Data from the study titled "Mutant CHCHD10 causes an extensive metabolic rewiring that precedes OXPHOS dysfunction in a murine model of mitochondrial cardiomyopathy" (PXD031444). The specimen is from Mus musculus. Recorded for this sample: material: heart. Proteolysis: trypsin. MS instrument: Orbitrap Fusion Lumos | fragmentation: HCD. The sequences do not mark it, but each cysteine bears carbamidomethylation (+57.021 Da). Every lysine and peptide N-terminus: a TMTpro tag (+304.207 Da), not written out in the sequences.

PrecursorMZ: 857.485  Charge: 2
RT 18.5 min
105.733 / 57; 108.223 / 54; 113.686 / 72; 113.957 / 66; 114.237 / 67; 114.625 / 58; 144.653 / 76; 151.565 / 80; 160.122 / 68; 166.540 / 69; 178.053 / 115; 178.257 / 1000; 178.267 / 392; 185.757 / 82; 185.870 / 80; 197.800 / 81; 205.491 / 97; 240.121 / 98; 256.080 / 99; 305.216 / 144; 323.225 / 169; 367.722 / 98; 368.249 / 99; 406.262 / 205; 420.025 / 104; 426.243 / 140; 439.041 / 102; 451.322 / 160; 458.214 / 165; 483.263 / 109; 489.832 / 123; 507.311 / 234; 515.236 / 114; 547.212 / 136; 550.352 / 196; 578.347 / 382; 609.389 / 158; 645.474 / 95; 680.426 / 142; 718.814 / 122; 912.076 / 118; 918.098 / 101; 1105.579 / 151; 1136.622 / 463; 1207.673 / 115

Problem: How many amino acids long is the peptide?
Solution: The peptide is 13 residues long.

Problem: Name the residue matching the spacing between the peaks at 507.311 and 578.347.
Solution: A gap of 71.036 fits alanine (A), residue mass 71.037.

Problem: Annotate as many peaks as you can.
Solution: 451.322 [y1], 609.389 [y3], 680.426 [y4], 1136.622 [y10], 406.262 [b1], 507.311 [b2], 578.347 [b3], 1105.579 [b10], 483.263 [y8-NH3 2+], 550.352 [a3], 305.216 [intact tag]

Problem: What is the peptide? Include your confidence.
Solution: TTAPGGSASAGTK (almost certain)

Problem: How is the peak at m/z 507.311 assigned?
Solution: m/z 507.311, ion b2, the first 2 residues (TT), charge 1+.

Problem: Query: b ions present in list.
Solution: b1, b2, b3 and b10.

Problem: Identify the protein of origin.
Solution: Cytoskeleton-associated protein 5 (Ckap5, A2AGT5), residues 560 to 572.

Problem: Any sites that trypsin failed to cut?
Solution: Count: 0.